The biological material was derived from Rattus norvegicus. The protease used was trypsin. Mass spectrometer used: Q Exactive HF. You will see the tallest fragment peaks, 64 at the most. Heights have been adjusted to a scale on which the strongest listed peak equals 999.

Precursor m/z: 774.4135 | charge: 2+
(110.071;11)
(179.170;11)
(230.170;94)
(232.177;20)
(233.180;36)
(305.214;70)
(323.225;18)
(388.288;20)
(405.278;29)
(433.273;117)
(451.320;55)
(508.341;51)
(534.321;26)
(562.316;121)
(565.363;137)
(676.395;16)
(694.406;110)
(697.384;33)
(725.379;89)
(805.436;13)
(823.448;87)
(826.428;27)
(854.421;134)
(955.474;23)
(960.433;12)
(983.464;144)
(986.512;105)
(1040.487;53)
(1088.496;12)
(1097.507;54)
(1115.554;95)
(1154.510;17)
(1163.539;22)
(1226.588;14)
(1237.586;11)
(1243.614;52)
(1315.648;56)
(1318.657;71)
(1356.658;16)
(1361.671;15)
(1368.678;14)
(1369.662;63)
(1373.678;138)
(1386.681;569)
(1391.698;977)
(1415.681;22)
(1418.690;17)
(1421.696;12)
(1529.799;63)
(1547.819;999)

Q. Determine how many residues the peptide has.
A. Number of residues: 8.

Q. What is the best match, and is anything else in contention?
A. [TMTpro]-QEYEEGGK[TMTpro] (confidence 99%)

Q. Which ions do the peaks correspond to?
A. whole tag (305.214); a1 (405.278); b1 (433.273); y1 (451.320); y2 (508.341); a2 (534.321); b2 (562.316); y3 (565.363); y4-H2O (676.395); y4 (694.406); a3 (697.384); b3 (725.379); y5-H2O (805.436); y5 (823.448); a4 (826.428); b4 (854.421); a5 (955.474); b5 (983.464); y6 (986.512); b6 (1040.487); b7 (1097.507); y7 (1115.554); precursor (1547.819)